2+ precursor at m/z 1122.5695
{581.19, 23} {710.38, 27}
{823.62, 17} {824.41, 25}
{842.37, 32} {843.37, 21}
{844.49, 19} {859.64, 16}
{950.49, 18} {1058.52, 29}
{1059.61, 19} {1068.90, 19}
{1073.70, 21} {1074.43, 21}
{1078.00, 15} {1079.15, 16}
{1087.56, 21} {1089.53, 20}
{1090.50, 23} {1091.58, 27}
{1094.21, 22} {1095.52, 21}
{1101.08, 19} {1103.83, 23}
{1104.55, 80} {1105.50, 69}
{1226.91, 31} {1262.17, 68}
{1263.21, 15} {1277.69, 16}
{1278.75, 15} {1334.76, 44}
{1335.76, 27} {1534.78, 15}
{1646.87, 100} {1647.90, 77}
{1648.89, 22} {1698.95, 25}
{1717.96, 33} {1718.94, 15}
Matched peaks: b6-NH3 = 581.19 | y6 = 710.38 | y7 = 823.62 | y17++ = 859.64 | b10-NH3 = 950.49 | y21++ = 1058.52 | y12 = 1277.69 | y12 iso1 = 1278.75 | y13 = 1334.76 | y13 iso1 = 1335.76 | b16 = 1534.78 | y16 = 1646.87 | y16 iso1 = 1647.90 | y17 = 1717.96 | y17 iso1 = 1718.94
First choice: QAQAQAPSQGPSQAAISEAYIK
Estimated confidence: strong
Lower-ranked matches: none close
PTMs: none | Molecular formula: C96H154N28O34 | Calculated mass: 2243.1182 Da | Bond coverage: 7 of 21 | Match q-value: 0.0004 | Protein's organism: Chlamydomonas reinhardtii | Residues whose order the peaks leave open: A2-Q5, P7-Q9, P11-A15, S17-K22

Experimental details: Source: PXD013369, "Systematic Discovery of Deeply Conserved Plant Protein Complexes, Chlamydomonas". Sample: Chlamydomonas reinhardtii. Recorded for this sample: run type: fraction series; material: whole cells; fraction: 50. The peptides result from digestion with trypsin. Fragmentation technique: CID. Fragment tolerance: 0.5 m/z.